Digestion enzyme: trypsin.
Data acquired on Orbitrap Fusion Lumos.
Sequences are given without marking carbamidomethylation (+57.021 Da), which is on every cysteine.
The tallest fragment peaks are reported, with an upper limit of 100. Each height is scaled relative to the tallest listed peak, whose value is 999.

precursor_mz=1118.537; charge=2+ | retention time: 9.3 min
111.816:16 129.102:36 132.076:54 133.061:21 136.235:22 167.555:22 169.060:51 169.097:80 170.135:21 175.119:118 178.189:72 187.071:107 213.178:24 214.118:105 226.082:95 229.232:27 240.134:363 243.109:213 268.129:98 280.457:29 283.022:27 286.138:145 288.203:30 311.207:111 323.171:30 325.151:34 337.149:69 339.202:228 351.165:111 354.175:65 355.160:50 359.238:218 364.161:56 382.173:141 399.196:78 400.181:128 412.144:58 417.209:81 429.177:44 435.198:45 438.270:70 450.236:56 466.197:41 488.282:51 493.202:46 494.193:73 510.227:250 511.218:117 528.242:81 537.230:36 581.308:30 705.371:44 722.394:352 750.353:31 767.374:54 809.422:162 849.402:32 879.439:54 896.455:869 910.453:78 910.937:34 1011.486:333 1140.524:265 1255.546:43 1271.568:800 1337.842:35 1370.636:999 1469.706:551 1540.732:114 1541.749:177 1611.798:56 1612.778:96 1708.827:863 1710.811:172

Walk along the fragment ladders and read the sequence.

Precursor m/z 1118.537 at 2+ works out to 2235.059 Da neutral mass.

Start at 19.018 (water plus a proton) and follow the y series from the C-terminus:
y1 175.119: +156.101 = R
y2 288.203: +113.084 = L/I
y3 359.238: +71.035 = A
y4 488.282: +129.044 = E
y6 722.394: +234.112 = a mass that would fit A + Y, or F + S, or H + P
y7 809.422: +87.028 = S
y8 896.455: +87.033 = S
y9 1011.486: +115.031 = D
y10 1140.524: +129.038 = E
y11 1271.568: +131.044 = M
y12 1370.636: +99.068 = V
y13 1469.706: +99.070 = V
y14 1540.732: +71.026 = A
y16 1708.827: +168.095 = a mass that would fit A + P
From the last y ion to the whole peptide (MH+): 527.24 = residues not identified by this step

Beginning at a proton (1.007), read the b ions from the N-terminus:
b(n) 187.071: +186.064 = a mass that would fit W, or A + D, or E + G
b(n) 286.138: +99.067 = V
b(n) 400.181: +114.043 = N
b(n) 528.242: +128.061 = Q
b(n) 767.374: +239.132 = residues not identified by this step

Result: <186.064>VNQ<168.095>AVVMEDSS<234.112>EALR, incomplete where a mass is shown. I and L are not distinguished.

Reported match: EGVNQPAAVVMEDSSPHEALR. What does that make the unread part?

Gap 186.064 -> EG (186.064)
Gap 168.095 -> PA (168.090)
Gap 234.112 -> PH (234.112)
The peptide's calculated mass is 2235.059 Da.

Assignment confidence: 0.99
Peaks accounted for: 169.060 b2-H2O | 169.097 internal-PA | 175.119 y1 | 187.071 b2 | 214.118 internal-VN | 240.134 internal-PAA | 243.109 internal-NQ | 268.129 b3-H2O | 286.138 b3 | 288.203 y2 | 339.202 internal-PAAV | 359.238 y3 | 364.161 internal-PHE | 382.173 b4-H2O | 399.196 internal-GVNQ | 400.181 b4 | 435.198 internal-PHEA | 438.270 internal-PAAVV | 488.282 y4 | 510.227 b5-H2O | 511.218 b5-NH3 | 528.242 b5 | 705.371 y6-NH3 | 722.394 y6 | 750.353 b8-NH3 | 767.374 b8 | 809.422 y7 | 849.402 b9-NH3 | 879.439 y8-NH3 | 896.455 y8 | 1011.486 y9 | 1140.524 y10 | 1271.568 y11 | 1370.636 y12 | 1469.706 y13 | 1540.732 y14 | 1611.798 y15 | 1708.827 y16